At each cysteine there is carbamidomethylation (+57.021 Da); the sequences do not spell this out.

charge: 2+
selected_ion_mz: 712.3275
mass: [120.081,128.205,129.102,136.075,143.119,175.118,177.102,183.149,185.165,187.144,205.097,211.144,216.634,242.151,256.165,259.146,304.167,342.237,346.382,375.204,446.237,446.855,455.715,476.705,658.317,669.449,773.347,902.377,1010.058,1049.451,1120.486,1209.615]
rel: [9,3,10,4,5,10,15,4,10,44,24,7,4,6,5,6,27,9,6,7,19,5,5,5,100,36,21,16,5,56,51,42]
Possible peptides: {"GFVAFEDPDAAER": "almost certain, 99%"}
Modified residues: none; Chemical formula: C63H90N16O22; Precursor error: -0.8 ppm; Observed mass: 1422.640 Da; Cleavage: one end was not made by the enzyme
Annotation: 120.081: immonium F; 175.118: y1; 177.102: a2; 205.097: b2; 304.167: b3; 375.204: b4; 446.237: y4; 658.317: y6; 773.347: y7; 902.377: y8; 1049.451: b10; 1120.486: b11

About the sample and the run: Species listed for the study: Spodoptera frugiperda and Trichoplusia ni. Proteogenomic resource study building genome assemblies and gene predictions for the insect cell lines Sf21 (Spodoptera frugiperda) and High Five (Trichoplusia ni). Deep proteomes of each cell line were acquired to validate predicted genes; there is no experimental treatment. Sample conditions: strain: High Five; material: cells; extract: tryptic peptides, high pH reversed-phase prefractionated; method: MaxQuant Andromeda peak list, HCD FTMS. The digest was prepared with trypsin. Fragment m/z values are singly charged equivalents where a charge could be assigned, and as recorded otherwise.